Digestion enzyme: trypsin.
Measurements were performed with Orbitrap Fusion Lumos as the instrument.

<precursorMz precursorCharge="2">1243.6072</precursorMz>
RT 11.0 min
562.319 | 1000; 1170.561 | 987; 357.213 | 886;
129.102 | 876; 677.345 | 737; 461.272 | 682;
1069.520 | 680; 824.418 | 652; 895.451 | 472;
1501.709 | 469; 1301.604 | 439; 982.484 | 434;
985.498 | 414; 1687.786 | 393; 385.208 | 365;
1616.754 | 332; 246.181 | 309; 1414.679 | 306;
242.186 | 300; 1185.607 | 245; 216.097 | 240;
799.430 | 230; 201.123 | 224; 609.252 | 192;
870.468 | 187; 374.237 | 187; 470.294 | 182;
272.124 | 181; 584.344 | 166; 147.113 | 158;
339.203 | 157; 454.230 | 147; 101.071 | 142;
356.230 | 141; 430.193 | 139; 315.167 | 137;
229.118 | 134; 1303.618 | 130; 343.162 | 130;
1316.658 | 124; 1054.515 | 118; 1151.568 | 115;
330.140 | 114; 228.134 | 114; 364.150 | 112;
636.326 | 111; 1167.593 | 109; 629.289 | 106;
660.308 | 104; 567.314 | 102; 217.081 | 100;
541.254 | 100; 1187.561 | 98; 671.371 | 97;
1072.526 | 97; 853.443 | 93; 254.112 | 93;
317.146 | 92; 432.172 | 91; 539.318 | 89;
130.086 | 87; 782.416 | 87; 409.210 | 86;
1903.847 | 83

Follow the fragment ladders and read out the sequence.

Converting the precursor at m/z 1243.6072 (2+) to neutral mass gives 2485.200 Da.

Stepping through the y ions from the C-terminus, beginning from water plus a proton (19.018):
y1 147.113: +128.095 = K
y2 246.181: +99.068 = V
y3 374.237: +128.056 = Q
y4 461.272: +87.035 = S
y5 562.319: +101.047 = T
y6 677.345: +115.026 = D
y7 824.418: +147.073 = F
y8 895.451: +71.033 = A
y9 982.484: +87.033 = S
y10 1069.520: +87.036 = S
y11 1170.561: +101.041 = T
y12 1301.604: +131.043 = M
y13 1414.679: +113.075 = L/I
y14 1501.709: +87.030 = S
y15 1616.754: +115.045 = D
y16 1687.786: +71.032 = A
From the last y ion up to MH+: 798.42 = residues not identified by this step

Reading the b ions from the N-terminus, with a proton (1.007) as the start:
b2 242.186: +241.179 = a gap, perhaps K + L/I
b3 357.213: +115.027 = D
b4 470.294: +113.081 = L/I
b5 584.344: +114.050 = N
b6 671.371: +87.027 = S
b7 799.430: +128.059 = Q
b8 870.468: +71.038 = A
b9 985.498: +115.030 = D
b10 1072.526: +87.028 = S
b11 1185.607: +113.081 = L/I
b12 1316.658: +131.051 = M

The steps fix [241.179 Da]DLNSQADSLMTSSAFDTSQVK, where a mass stands for residues that they leave open. L is written for L/I.

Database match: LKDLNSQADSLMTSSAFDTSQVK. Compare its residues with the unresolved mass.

LK weighs 241.179, for the gap of 241.179.
The peptide's calculated mass is 2485.201 Da.

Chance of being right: 99%
Labelled peaks: imm(Q) (101.071), y1-H2O (129.102), y1-NH3 (130.086), y1 (147.113), int(SL) (201.123), int(SQ) (216.097), int(DT) (217.081), int(LN) (228.134), int(DL) (229.118), b2 (242.186), y2 (246.181), int(LNS) (315.167), int(TSQ) (317.146), int(NSQ) (330.140), b3-H2O (339.203), int(DLN) (343.162), y3-H2O (356.230), b3 (357.213), int(FDT) (364.150), y3 (374.237), int(DLNS) (430.193), int(DTSQ) (432.172), y4 (461.272), b4 (470.294), y5 (562.319), b5-NH3 (567.314), b5 (584.344), b6 (671.371), y6 (677.345), b7 (799.430), y7 (824.418), b8-NH3 (853.443), b8 (870.468), y8 (895.451), y9 (982.484), b9 (985.498), b10-H2O (1054.515), y10 (1069.520), b10 (1072.526), b11-H2O (1167.593), y11 (1170.561), b11 (1185.607), y12 (1301.604), b12 (1316.658), y13 (1414.679), y14 (1501.709), y15 (1616.754), y16 (1687.786)